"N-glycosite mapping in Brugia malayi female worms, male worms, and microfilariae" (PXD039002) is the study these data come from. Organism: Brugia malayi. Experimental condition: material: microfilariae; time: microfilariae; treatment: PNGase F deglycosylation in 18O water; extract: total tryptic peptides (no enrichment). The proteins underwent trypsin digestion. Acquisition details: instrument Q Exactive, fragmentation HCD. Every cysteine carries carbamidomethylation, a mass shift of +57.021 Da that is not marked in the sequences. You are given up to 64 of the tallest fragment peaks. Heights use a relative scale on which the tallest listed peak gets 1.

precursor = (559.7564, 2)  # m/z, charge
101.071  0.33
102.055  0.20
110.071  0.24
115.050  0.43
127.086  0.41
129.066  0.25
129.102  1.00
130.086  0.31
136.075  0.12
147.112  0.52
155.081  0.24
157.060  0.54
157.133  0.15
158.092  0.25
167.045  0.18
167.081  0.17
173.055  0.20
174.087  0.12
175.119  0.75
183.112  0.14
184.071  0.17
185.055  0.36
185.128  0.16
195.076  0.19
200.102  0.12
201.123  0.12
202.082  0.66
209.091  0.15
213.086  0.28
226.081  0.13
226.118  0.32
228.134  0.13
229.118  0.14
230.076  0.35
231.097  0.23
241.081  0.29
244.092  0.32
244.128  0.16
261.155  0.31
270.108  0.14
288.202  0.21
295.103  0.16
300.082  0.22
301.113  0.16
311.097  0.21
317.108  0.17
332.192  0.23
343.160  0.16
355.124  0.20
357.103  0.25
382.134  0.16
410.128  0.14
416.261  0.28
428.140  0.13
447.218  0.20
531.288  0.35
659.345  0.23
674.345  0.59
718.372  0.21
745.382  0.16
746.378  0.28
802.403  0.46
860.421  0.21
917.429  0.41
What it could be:
- SNDGALNDANK 99%
Chemical formula: C43H71N15O20
Calculated mass: 1117.5000 Da
Mass error: -1.5 ppm
Cleavages seen: 8 of 10
Residues the ladder does not order: S1-N2, L6-N7
Fragment annotation:
mz,ion
129.102,y1-18
130.086,y1-17
147.112,y1
174.087,a2
184.071,b2-18
185.055,b2-17
202.082,b2
244.092,DGA internal
244.128,y2-17
261.155,y2
300.082,b3-17
301.113,NDA internal
317.108,b3
332.192,y3
343.160,LND internal
357.103,b4-17
428.140,b5-17
447.218,y4
674.345,y6
745.382,y7
802.403,y8
917.429,y9